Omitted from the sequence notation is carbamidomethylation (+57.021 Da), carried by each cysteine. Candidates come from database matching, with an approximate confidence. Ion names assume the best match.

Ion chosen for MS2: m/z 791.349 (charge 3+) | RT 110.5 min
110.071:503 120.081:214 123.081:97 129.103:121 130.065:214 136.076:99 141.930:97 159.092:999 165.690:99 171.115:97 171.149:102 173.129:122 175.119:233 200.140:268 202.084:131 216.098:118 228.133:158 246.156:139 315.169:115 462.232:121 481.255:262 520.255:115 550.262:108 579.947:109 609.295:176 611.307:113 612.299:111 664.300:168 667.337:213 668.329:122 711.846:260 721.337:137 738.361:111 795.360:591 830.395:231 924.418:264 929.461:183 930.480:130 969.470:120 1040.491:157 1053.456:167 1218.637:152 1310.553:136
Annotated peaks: 175.119 [y1], 246.156 [y2], 462.232 [y4], 609.295 [y5], 795.360 [y7], 924.418 [y8], 1053.456 [y9], 481.255 [b4], 667.337 [b5], 830.395 [b6], 929.461 [b7], 110.071 [immonium H], 120.081 [immonium F], 136.076 [immonium Y], 159.092 [immonium W]
Best match: (+26)-AFVHWYVGEGM(ox)EEGEFSEAR
Match confidence: fair, 80%

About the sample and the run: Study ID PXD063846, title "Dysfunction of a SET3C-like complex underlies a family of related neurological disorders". Biological source: Mus musculus. The sample: strain: Flp-In T-REx 293; material: cells; genotype: TBLR1 knockout; treatment: bait: wild-type TBLR1-mCherry. Cleavage enzyme: trypsin. Fragmentation | HCD.